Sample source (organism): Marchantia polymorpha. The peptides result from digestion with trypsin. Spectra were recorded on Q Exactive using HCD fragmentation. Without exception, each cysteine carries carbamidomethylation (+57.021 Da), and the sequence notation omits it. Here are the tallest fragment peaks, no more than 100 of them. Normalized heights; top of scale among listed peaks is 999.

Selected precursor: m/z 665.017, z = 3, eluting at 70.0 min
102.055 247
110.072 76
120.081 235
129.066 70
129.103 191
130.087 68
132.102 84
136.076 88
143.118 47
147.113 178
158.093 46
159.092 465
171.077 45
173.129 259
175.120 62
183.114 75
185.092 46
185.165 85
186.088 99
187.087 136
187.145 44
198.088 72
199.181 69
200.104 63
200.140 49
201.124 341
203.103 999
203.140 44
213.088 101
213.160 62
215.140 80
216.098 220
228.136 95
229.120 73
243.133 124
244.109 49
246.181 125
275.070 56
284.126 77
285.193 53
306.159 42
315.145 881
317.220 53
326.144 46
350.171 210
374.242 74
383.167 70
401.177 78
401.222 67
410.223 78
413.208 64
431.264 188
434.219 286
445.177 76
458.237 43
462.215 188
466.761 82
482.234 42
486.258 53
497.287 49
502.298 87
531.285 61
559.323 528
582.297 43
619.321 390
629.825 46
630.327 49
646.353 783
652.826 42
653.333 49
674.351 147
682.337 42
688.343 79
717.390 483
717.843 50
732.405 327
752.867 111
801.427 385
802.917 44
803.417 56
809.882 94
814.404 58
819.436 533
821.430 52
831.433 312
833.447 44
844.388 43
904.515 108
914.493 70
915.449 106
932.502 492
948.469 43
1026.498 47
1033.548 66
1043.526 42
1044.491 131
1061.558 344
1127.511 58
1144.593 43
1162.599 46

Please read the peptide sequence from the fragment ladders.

With a charge of 3+, the precursor at m/z 665.017 amounts to 1992.029 Da as a neutral molecule.

y series read C-terminus first; origin at water plus a proton (19.018):
y1 147.113: +128.095 = K
y2 246.181: +99.068 = V
y3 317.220: +71.039 = A
y4 374.242: +57.022 = G
y5 431.264: +57.022 = G
y6 502.298: +71.034 = A
y7 559.323: +57.025 = G
y8 646.353: +87.030 = S
y9 717.390: +71.037 = A
y10 831.433: +114.043 = N
Mass difference, last y ion to MH+: 1161.60 = residues not identified by this step

b ions read from the N-terminal end; the starting point is a proton (1.007):
b ion 619.321: +618.314 = residues not identified by this step
b ion 732.405: +113.084 = L/I
b ion 819.436: +87.031 = S
b ion 1061.558: +242.122 = perhaps E + L/I, or K + N (order unknown)
b ion 1162.599: +101.041 = T

The steps fix <gap 618.314>LS<gap 242.122>TNASGAGGAVK, where a mass stands for residues that they leave open. Leu and Ile weigh the same, so both are written L.

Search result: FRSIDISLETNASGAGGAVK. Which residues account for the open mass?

FRSID accounts for the 618.314 gap (calc. 618.313).
LE accounts for the 242.122 gap (calc. 242.127).
The peptide's calculated mass is 1992.028 Da.

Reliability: 99%
Fragment matches: 646.353: y8, 819.436: b7, 559.323: y7, 717.390: y9, 619.321: b5, 801.427: b7-18, 1061.558: b9, 201.124: int(SI), 732.405: b6, 831.433: y10, 173.129: int(SI-28), 102.055: imm(E), 120.081: imm(F), 216.098: int(TN), 129.103: y1-18, 431.264: y5, 147.113: y1, 674.351: b12^2, 1044.491: y12-17, 246.181: y2, 243.133: int(LE), 915.449: y11-17, 186.088: int(NA), 228.136: int(GAV), 502.298: y6, 466.761: b8^2, 215.140: int(LE-28), 410.223: b7^2, 183.114: int(SI-18), 374.242: y4, 229.120: int(ID), 198.088: int(TN-18), 129.066: int(GA), 130.087: y1-17, 401.222: b7-18^2, 531.285: b9^2, 814.404: y10-17, 317.220: y3, 630.327: b11-18^2 13C, 629.825: b11-18^2, 158.093: int(NA-28), 1162.599: b10, 1144.593: b10-18, 458.237: y11-17^2, 1043.526: y12-18